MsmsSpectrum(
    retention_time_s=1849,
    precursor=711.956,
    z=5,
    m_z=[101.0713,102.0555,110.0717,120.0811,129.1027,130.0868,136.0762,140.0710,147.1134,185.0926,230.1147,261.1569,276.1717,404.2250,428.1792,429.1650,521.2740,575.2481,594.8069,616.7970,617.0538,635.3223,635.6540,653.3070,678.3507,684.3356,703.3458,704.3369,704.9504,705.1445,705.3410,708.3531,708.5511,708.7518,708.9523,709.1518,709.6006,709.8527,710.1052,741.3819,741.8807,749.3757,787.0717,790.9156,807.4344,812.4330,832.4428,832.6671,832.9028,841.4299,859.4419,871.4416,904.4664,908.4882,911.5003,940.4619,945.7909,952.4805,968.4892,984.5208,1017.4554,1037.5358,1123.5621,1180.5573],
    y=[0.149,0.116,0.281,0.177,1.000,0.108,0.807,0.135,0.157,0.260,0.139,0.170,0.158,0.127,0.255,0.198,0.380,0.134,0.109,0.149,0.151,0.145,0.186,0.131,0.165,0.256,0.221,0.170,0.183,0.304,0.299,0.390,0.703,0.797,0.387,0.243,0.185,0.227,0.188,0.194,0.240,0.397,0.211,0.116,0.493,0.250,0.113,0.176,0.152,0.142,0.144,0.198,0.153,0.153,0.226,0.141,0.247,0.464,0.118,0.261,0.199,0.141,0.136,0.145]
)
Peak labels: 101.07 = a_1; 102.06 = imm. E; 110.07 = imm. H; 120.08 = imm. F; 129.10 = y_1-H2O; 130.09 = y_1-NH3; 136.08 = imm. Y; 147.11 = y_1; 185.09 = internal-PS; 230.11 = b_2; 261.16 = y_2; 276.17 = internal-FK; 428.18 = b_4-H2O; 429.17 = b_4-NH3; 521.27 = y_4; 575.25 = b_5-H2O; 594.81 = y_9++; 635.32 = y_16+++; 635.65 = y_16+++ M+1; 684.34 = y_5; 703.35 = b_6-H2O; 704.34 = b_6-NH3; 708.35 = parent-H2O^5; 708.55 = parent-NH3^5; 708.75 = parent-NH3^5 M+1; 708.95 = parent-NH3^5 M+2; 709.15 = parent-NH3^5 M+3; 741.38 = y_12++; 741.88 = y_12++ M+1; 749.38 = y_19+++; 787.07 = y_20+++; 790.92 = y_13++; 812.43 = y_6; 841.43 = y_21+++; 859.44 = y_14++; 911.50 = y_7; 945.79 = y_24+++; 952.48 = y_16++; 1017.46 = b_9-NH3; 1037.54 = y_26+++; 1123.56 = y_19++
Top candidate: QTTDFKPSEYLDNIGEHVVGHNYVKYPYNK
Chance of being right: 0.99
Modified residues: none; Formula: C162H235N41O50; Theoretical neutral mass: 3554.7106 Da; Intensity explained: 72%; Cleavages seen: 17 of 29; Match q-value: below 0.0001; Protein's organism: Methanococcus maripaludis; Residues whose order the peaks leave open: Q1-T2, T3-D4, F5-K6, P7-E9, D12-I14, G15-E16, V19-H21, N22-Y23, P27-Y28
Likely co-fragmented peptide: GLMAKPSGEIIETPITSSFR/3 at m/z 712.05, with 807.43 = y_7; 871.44 = b_9; 908.49 = y_8; 984.52 = b_10

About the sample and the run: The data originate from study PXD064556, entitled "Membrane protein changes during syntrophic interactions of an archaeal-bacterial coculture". The study's record names Nitratidesulfovibrio vulgaris str. Hildenborough and Methanococcus maripaludis S2. Recorded for this sample: material: whole cells; medium: CCMA medium, anaerobic, 37 °C; time: stationary phase. Enzyme used for proteolysis: trypsin. Spectra from Orbitrap Exploris 480, fragmentation method HCD.